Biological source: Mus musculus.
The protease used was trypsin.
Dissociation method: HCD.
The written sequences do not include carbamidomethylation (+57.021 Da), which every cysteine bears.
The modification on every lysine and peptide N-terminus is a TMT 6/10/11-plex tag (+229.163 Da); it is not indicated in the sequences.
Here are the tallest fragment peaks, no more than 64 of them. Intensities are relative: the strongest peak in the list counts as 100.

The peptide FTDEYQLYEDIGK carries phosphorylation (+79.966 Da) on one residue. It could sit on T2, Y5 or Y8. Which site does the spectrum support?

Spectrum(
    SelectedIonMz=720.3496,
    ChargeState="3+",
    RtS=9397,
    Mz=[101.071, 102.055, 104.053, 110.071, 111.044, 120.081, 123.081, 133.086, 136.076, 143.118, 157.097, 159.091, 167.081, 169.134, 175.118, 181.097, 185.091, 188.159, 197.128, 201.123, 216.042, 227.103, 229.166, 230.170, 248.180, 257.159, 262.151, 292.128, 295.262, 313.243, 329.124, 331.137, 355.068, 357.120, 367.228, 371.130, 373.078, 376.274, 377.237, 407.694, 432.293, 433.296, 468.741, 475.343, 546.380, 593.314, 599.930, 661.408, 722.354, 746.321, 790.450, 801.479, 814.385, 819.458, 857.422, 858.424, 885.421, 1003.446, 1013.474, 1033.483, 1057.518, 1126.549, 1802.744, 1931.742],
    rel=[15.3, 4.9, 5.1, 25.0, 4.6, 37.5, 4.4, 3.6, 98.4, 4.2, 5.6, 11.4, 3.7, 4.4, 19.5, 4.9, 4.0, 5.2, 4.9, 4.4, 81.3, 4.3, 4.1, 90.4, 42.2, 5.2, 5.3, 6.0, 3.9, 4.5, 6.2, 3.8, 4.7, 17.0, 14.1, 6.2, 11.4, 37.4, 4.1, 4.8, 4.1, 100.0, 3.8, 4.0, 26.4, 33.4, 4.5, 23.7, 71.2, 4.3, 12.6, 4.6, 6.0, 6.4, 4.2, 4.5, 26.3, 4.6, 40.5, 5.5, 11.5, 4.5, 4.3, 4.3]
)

Looking at b5 at 885.421, b6 at 1013.474 and y6 at 1033.483, the match is with Y8, not with Y5. Fits Y8, not T2: b3 at 593.314, b4 at 722.354 and b6 at 1013.474. Result: site Y8, FTDEYQLY[+79.9663]EDIGK.

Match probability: 99%
Explained peaks:
| m/z | ion |
|---|---|
| 101.071 | immonium Q |
| 102.055 | immonium E |
| 120.081 | immonium F |
| 136.076 | immonium Y |
| 216.042 | immonium Y(ph) |
| 230.170 | intact tag |
| 292.128 | YQ internal |
| 329.124 | LY[+79.9663]-CO internal |
| 355.068 | Y[+79.9663]E-H2O internal |
| 357.120 | LY[+79.9663] internal |
| 373.078 | Y[+79.9663]E internal |
| 376.274 | y1 |
| 377.237 | b1 |
| 433.296 | y2 |
| 546.380 | y3 |
| 593.314 | b3 |
| 661.408 | y4 |
| 722.354 | b4 |
| 790.450 | y5 |
| 857.422 | a5 |
| 858.424 | a5 isotope |
| 885.421 | b5 |
| 1013.474 | b6 |
| 1033.483 | y6 |
| 1126.549 | b7 |